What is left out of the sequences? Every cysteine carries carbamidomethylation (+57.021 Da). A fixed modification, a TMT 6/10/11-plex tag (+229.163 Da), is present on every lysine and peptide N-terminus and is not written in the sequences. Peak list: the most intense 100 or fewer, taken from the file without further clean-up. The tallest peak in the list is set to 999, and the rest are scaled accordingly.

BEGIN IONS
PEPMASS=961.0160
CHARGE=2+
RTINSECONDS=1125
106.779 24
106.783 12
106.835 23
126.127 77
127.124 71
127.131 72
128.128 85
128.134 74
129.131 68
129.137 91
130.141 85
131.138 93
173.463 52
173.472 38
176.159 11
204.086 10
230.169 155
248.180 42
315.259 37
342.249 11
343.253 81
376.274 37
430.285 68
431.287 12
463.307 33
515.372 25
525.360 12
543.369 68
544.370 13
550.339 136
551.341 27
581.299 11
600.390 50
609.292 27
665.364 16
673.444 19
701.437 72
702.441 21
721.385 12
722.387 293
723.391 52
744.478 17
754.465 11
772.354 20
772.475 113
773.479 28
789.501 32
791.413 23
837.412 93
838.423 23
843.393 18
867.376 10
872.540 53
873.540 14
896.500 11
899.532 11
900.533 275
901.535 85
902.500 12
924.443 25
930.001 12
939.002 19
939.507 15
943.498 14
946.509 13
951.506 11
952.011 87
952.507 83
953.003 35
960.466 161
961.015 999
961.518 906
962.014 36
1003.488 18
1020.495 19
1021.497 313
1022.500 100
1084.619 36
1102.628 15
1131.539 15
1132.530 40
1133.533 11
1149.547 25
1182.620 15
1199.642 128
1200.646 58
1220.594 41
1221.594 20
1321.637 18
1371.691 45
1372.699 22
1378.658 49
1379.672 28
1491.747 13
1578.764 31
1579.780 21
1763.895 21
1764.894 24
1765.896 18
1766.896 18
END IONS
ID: LSLGTAQPSN(+0.98)GDSSK [0.99]
Modifications: deamidation on N10
Chemical formula: C75[13C]8H139N19[15N]2O30
Calculated mass: 1920.0206 Da
Mass error: -1.6 ppm
Share of listed intensity explained: 88%
Backbone bonds with an ion: 14 of 14
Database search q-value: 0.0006
Precursor neutral mass: 1920.017 Da
Labelled peaks: 126.127 [tag reporter]; 127.124 [tag reporter]; 127.131 [tag reporter]; 128.128 [tag reporter]; 128.134 [tag reporter]; 129.131 [tag reporter]; 129.137 [tag reporter]; 130.141 [tag reporter]; 131.138 [tag reporter]; 230.169 [whole tag]; 315.259 [a1]; 343.253 [b1]; 376.274 [y1]; 430.285 [b2]; 431.287 [b2 isotope]; 463.307 [y2]; 515.372 [a3]; 525.360 [b3-H2O]; 543.369 [b3]; 544.370 [b3 isotope]; 550.339 [y3]; 551.341 [y3 isotope]; 600.390 [b4]; 665.364 [y4]; 673.444 [a5]; 701.437 [b5]; 702.441 [b5 isotope]; 722.387 [y5]; 723.391 [y5 isotope]; 744.478 [a6]; 754.465 [b6-H2O]; 772.475 [b6]; 773.479 [b6 isotope]; 837.412 [y6]; 838.423 [y6 isotope]; 872.540 [a7]; 873.540 [a7 isotope]; 900.533 [b7]; 901.535 [b7 isotope]; 924.443 [y7]; 952.011 [precursor-H2O++]; 952.507 [precursor-H2O++ isotope]; 953.003 [precursor-H2O++ 2nd isotope]; 961.015 [precursor++]; 961.518 [precursor++ isotope]; 962.014 [precursor++ 2nd isotope]; 1003.488 [y8-H2O]; 1021.497 [y8]; 1022.500 [y8 isotope]; 1084.619 [b9]; 1131.539 [y9-H2O]; 1132.530 [y9-NH3]; 1133.533 [y9-NH3 isotope]; 1149.547 [y9]; 1182.620 [b10-NH3]; 1199.642 [b10]; 1200.646 [b10 isotope]; 1220.594 [y10]; 1221.594 [y10 isotope]; 1321.637 [y11]; 1371.691 [b12]; 1372.699 [b12 isotope]; 1378.658 [y12]; 1379.672 [y12 isotope]; 1491.747 [y13]; 1578.764 [y14]; 1579.780 [y14 isotope]

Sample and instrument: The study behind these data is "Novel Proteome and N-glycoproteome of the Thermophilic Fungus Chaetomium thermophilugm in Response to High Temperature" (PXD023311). Taxon: Thermochaetoides thermophila. Conditions of this sample: strain: CGMCC 3.17990; material: mycelium; medium: CCM medium; time: 3 days growth; temperature: 30, 50 and 55 °C mixed in one TMT set; fraction: 16. The protein sample was treated with trypsin for digestion. Spectra were recorded on Q Exactive Plus using HCD fragmentation.